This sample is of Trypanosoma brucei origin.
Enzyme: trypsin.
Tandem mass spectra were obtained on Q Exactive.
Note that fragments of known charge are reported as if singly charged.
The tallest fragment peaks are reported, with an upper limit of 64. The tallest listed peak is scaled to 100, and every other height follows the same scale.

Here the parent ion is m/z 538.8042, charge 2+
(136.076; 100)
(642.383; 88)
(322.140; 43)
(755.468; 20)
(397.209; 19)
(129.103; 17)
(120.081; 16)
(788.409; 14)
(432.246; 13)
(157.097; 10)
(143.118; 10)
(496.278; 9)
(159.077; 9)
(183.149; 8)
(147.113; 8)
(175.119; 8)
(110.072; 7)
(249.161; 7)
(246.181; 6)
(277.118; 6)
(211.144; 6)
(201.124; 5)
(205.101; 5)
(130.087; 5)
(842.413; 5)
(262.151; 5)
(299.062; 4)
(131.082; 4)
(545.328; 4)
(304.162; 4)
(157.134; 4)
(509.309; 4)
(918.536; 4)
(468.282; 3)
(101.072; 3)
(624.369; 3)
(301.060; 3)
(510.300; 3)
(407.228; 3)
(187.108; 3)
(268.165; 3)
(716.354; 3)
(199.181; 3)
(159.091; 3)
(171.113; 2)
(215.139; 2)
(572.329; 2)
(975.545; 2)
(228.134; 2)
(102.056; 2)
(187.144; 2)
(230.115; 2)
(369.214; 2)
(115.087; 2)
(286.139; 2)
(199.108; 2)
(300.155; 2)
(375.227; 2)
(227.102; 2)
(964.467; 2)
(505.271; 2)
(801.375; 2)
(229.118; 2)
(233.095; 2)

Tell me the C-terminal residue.
K, lysine.

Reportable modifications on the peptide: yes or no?
No modifications to list.

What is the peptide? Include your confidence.
TGYLPIGEVK, near certain

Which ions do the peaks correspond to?
m/z 147.113: y1
m/z 246.181: y2
m/z 375.227: y3
m/z 432.246: y4
m/z 545.328: y5
m/z 642.383: y6
m/z 755.468: y7
m/z 918.536: y8
m/z 975.545: y9
m/z 159.077: b2
m/z 322.140: b3
m/z 129.103: y1-H2O
m/z 130.087: y1-NH3
m/z 624.369: y6-H2O
m/z 131.082: a2
m/z 143.118: internal IG-CO
m/z 171.113: internal IG
m/z 183.149: internal LP-CO
m/z 201.124: internal EV-CO
m/z 211.144: internal LP
m/z 229.118: internal EV
m/z 268.165: internal PIG
m/z 286.139: internal GEV
m/z 300.155: internal IGE
m/z 397.209: internal PIGE
m/z 496.278: internal PIGEV
m/z 102.056: immonium E
m/z 136.076: immonium Y

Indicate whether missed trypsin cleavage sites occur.
Zero.

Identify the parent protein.
EF-hand domain-containing protein (Tb11.01.1625, Q383U3), residues 46 to 55.

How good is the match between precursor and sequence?
Error in ppm: +2.3 (calculated m/z 538.8030).

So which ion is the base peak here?
The ion observed at m/z 136.076 is immonium Y. It represents the immonium ion of tyrosine.